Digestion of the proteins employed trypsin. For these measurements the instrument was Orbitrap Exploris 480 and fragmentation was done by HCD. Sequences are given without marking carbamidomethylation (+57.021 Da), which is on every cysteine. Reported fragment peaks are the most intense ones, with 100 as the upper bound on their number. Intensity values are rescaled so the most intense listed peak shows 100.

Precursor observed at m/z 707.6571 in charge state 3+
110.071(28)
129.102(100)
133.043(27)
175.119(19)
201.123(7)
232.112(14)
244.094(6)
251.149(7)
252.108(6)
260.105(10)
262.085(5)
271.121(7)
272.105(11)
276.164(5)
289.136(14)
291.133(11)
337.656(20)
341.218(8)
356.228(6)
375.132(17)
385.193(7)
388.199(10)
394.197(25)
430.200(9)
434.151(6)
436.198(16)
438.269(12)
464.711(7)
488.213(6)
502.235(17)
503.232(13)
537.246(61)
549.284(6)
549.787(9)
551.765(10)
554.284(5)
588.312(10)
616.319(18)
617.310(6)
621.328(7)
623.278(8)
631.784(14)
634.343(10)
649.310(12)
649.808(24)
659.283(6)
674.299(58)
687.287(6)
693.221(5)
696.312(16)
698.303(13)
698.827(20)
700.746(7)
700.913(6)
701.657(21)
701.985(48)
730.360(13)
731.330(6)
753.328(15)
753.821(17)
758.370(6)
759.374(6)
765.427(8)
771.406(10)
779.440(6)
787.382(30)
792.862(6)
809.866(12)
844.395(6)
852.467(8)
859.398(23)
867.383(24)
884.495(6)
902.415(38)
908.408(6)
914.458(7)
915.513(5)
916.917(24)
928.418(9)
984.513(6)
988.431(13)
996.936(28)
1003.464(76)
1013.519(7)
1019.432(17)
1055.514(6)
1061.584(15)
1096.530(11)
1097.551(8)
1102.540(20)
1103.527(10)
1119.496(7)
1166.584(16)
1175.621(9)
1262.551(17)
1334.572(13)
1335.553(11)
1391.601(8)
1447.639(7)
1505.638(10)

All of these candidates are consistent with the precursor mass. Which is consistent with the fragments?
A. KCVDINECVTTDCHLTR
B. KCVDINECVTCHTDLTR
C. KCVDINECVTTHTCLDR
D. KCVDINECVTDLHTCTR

Best fit: D
Matched ions (b and y): 25 for A, 25 for B, 24 for C and 34 for D.

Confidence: 99%
Explained peaks: imm. H (110.07) | imm. C(cam) (133.04) | y1 (175.12) | internal VT (201.12) | internal CV-CO (232.11) | internal NE (244.09) | internal LH (251.15) | internal CV (260.11) | internal TC (262.09) | b2-H2O (271.12) | b2-NH3 (272.11) | y2 (276.16) | b2 (289.14) | y5 2+ (337.66) | internal CVD (375.13) | y6-H2O 2+ (385.19) | b3 (388.20) | y6 2+ (394.20) | b7 2+ (430.20) | y3 (436.20) | y8 2+ (502.24) | b4 (503.23) | y4 (537.25) | y9 2+ (551.77) | b5 (616.32) | y10-NH3 2+ (623.28) | y10 2+ (631.78) | b11-NH3 2+ (659.28) | y5 (674.30) | y11-H2O 2+ (687.29) | y11 2+ (696.31) | prec-H2O 3+ (701.66) | prec-NH3 3+ (701.99) | b6 (730.36) | y12 2+ (753.33) | y6 (787.38) | b13 2+ (792.86) | y13 2+ (809.87) | b7 (859.40) | y14 2+ (867.38) | y7 (902.42) | y15-NH3 2+ (908.41) | y15 2+ (916.92) | y16-NH3 2+ (988.43) | y16 2+ (996.94) | y8 (1003.46) | b8 (1019.43) | y9 (1102.54) | y10 (1262.55) | b11 (1334.57) | y11 (1391.60) | b12 (1447.64) | y12 (1505.64)